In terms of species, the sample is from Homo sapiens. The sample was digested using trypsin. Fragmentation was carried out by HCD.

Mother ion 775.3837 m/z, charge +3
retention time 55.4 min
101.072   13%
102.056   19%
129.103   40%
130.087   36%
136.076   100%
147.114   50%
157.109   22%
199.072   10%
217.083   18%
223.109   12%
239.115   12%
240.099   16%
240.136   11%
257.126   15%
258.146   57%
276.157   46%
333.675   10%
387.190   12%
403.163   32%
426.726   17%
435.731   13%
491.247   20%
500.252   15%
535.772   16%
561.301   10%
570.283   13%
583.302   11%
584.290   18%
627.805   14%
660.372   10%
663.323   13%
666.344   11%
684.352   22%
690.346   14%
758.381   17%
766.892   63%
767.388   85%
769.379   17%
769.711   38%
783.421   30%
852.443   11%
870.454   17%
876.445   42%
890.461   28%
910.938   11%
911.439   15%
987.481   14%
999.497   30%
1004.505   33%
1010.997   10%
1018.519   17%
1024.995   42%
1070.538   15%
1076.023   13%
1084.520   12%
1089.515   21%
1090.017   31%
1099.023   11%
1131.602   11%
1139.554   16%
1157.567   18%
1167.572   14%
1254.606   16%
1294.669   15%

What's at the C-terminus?
Lysine (K)

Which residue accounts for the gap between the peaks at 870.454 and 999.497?
Subtraction gives 129.043, which matches the residue mass of glutamate (E) (129.043).

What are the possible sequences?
{"RPPTMTVSEASYQSERVEEK": 0.99}

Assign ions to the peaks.
147.114 y1 +K
276.157 y2 +E
660.372 y5 +RVE
876.445 y7 +SE
1004.505 y8 +Q
1167.572 y9 +Y
584.290 y9++
1254.606 y10 +S
627.805 y10++
663.323 y11++ +A
1084.520 y19++
583.302 b5
684.352 b6 +T
783.421 b7 +V
870.454 b8 +S
435.731 b8++
999.497 b9 +E
500.252 b9++
1070.538 b10 +A
535.772 b10++
1157.567 b11 +S
910.938 b16++
1024.995 b18++ +VE
1089.515 b19++ +E
129.103 y1-H2O
130.087 y1-NH3
258.146 y2-H2O
387.190 y3-H2O
987.481 y8-NH3
666.344 b6-H2O
333.675 b6-H2O++
852.443 b8-H2O
426.726 b8-H2O++
491.247 b9-H2O++
1139.554 b11-H2O
570.283 b11-H2O++
769.379 precursor-H2O+++
769.711 precursor-NH3+++
199.072 internal SE-H2O
217.083 internal SE
101.072 immonium Q
102.056 immonium E
136.076 immonium Y
911.439 b16++ 13C
1090.017 b19++ 13C
Further peaks fit a co-eluting peptide: QQYLQSIEEREK (2+), giving b2 257.126, y4 561.301, y5 690.346, y7 890.461, y8 1018.519, y9 1131.602, y10 1294.669